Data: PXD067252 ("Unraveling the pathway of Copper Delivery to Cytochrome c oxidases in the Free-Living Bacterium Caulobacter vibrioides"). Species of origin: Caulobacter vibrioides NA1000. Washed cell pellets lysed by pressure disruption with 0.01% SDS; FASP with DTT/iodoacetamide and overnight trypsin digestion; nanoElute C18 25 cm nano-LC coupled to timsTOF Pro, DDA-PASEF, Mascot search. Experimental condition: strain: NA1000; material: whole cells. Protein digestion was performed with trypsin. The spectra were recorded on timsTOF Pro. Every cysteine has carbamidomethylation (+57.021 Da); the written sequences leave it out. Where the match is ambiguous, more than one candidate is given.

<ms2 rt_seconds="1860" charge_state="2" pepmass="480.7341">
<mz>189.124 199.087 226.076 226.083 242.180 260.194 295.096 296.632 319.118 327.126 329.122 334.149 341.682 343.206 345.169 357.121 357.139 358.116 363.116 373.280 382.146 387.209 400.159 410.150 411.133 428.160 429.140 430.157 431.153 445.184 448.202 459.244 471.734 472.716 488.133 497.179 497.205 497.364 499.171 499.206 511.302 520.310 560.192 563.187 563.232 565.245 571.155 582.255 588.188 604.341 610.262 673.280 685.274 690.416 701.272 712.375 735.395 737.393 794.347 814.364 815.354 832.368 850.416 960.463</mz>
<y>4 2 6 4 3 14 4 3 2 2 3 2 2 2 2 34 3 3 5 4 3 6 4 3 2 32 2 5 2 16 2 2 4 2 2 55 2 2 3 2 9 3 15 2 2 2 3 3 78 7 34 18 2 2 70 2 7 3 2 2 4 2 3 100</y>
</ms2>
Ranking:
1) QD(-h2o)MACLLK 0.70
2) none of these 0.30
Precursor neutral mass: 959.454 Da
Fragment ions:
y2	260.194
y3	373.280
y5	604.341
y6	735.395
b2	226.083
b3	357.121
b4	428.160
b5	588.188
b6	701.272
b7	814.364
b4-H2O	410.150
b4-NH3	411.133
b5-NH3	571.155
a3	329.122
a5	560.192
a6	673.280
precursor-H2O^2	471.734
precursor	960.463
MAC internal	363.116